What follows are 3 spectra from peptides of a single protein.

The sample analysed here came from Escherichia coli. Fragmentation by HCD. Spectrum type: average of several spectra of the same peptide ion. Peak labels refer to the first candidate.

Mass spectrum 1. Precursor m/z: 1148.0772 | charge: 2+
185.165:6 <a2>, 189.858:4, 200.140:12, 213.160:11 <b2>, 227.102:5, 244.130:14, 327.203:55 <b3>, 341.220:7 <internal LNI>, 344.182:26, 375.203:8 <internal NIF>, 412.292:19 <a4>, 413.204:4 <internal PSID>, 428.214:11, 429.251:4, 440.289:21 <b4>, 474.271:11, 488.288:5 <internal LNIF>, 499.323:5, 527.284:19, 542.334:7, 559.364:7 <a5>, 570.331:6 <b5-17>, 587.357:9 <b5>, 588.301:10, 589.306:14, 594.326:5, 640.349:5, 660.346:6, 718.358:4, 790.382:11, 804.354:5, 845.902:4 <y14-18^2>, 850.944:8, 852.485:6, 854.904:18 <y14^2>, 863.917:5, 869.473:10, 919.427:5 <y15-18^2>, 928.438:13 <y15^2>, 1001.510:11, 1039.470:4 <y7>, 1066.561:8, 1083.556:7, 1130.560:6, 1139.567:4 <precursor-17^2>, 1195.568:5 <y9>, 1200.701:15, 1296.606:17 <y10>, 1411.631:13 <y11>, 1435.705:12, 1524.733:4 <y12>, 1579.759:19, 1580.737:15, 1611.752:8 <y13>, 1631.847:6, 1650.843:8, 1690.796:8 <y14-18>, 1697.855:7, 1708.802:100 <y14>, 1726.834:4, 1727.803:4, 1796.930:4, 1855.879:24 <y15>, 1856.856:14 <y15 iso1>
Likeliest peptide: VLNIFPSIDTGVC(+305.07)AASVRK
ID confidence: 99%
Alternative assignments: n/a

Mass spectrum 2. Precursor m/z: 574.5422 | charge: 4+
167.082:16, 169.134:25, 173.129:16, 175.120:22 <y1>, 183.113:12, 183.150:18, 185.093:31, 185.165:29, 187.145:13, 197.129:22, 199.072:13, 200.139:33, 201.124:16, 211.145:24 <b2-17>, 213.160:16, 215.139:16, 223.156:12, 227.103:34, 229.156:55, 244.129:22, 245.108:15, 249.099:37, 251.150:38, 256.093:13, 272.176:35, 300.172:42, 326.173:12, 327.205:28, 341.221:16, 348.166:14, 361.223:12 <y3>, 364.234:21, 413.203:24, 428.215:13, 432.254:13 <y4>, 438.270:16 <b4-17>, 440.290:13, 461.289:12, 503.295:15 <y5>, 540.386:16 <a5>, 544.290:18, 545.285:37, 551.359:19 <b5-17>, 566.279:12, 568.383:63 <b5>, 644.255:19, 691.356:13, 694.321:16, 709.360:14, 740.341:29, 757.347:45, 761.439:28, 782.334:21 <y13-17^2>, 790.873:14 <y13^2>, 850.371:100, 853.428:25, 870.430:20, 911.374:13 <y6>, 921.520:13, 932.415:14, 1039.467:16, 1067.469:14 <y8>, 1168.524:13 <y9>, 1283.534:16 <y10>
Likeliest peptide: KVLNIFPSIDTGVC(+305.07)AASVR
ID confidence: 99%
Alternative assignments: n/a

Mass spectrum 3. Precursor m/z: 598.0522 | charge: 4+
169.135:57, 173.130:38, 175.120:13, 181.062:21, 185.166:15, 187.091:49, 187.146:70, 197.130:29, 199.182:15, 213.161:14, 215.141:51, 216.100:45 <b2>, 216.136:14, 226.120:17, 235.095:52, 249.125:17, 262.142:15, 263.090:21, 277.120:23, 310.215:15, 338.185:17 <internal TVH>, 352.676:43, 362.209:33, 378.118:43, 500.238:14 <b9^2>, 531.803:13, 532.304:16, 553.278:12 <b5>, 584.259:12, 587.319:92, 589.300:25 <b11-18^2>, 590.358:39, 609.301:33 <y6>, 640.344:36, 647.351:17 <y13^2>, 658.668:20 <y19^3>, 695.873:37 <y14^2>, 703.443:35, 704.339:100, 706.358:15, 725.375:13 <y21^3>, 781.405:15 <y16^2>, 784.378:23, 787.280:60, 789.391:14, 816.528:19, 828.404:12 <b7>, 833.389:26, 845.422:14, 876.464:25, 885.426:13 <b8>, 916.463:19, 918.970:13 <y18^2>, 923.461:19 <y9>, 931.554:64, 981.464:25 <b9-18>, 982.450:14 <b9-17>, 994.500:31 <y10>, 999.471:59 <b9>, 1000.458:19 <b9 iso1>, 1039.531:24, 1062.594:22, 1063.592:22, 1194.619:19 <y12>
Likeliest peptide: SQTVHFQGNPVTVANSIPQAGSK with a sodium ion in place of a proton (+21.982 Da); the site is not settled
ID confidence: 99%
Alternative assignments: n/a

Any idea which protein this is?
Thiol peroxidase (tpx, P0A862).

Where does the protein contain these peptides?
SQTVHFQGNPVTVANSIPQAGSK (2-24), KVLNIFPSIDTGVCAASVR (48-66), VLNIFPSIDTGVCAASVRK (49-67).

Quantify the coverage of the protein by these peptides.
43 out of 168 residues (26%).